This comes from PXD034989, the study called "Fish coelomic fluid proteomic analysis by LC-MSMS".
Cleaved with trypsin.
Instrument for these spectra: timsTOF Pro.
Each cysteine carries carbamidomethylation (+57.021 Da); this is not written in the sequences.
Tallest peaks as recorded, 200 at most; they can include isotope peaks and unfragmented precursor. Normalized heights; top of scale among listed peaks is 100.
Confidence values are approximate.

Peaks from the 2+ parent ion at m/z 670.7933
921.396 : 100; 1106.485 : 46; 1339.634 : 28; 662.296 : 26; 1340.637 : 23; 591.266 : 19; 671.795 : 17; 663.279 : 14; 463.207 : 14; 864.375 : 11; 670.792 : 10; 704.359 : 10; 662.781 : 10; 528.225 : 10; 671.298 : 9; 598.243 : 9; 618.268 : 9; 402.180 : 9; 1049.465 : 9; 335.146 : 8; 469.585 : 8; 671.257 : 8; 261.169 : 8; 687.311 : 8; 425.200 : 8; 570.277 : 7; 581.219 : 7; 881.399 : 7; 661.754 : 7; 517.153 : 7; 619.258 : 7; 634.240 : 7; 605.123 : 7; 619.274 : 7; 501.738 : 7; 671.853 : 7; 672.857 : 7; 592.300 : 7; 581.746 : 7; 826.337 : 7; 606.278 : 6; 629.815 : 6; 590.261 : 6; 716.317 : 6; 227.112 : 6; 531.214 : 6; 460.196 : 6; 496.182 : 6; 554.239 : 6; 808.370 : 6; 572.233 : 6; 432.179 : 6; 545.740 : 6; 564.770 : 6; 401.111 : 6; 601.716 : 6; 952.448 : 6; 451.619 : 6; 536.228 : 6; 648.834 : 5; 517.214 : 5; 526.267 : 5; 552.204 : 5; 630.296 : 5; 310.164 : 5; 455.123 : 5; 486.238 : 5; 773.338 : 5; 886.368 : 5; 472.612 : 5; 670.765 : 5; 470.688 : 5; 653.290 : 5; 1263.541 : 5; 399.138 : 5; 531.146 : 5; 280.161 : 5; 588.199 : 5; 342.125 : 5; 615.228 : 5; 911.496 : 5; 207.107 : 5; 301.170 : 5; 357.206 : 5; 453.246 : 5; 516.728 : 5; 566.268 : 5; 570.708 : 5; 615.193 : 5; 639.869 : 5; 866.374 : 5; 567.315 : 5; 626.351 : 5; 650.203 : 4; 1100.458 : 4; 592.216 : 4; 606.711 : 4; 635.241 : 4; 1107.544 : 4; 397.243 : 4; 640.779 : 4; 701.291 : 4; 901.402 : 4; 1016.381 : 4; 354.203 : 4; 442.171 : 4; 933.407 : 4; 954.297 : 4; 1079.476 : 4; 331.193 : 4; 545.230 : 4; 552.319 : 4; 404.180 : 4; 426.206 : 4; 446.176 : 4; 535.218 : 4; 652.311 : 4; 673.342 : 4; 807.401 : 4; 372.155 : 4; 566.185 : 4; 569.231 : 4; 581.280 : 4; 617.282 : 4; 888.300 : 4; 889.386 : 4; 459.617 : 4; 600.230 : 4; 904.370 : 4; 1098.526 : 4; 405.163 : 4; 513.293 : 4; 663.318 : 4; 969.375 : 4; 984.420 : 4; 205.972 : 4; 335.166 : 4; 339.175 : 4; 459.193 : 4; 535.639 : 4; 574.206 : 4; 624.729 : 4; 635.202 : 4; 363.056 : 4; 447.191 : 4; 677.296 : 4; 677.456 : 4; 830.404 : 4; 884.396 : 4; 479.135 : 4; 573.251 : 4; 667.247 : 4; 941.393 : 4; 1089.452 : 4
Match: SFGQGCLQQCR
Estimated confidence: 0.99
Share of listed intensity explained: 26%
Cleavages seen: 8 of 10
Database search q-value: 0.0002
Neutral mass: 1339.572 Da
Order not shown by the fragments: S1-F2, C10-R11
What each peak is: 335.146 (y2), 463.207 (y3), 591.266 (y4), 704.359 (y5), 864.375 (y6), 921.396 (y7), 1049.465 (y8), 1106.485 (y9), 446.176 (y3-NH3), 573.251 (y4-H2O), 687.311 (y5-NH3), 904.370 (y7-NH3), 516.728 (y8-NH3++), 1089.452 (y9-NH3), 545.230 (y9-NH3++), 402.180 (b4-H2O), 459.193 (b5-H2O), 670.792 (prec++), 671.298 (prec++ iso1)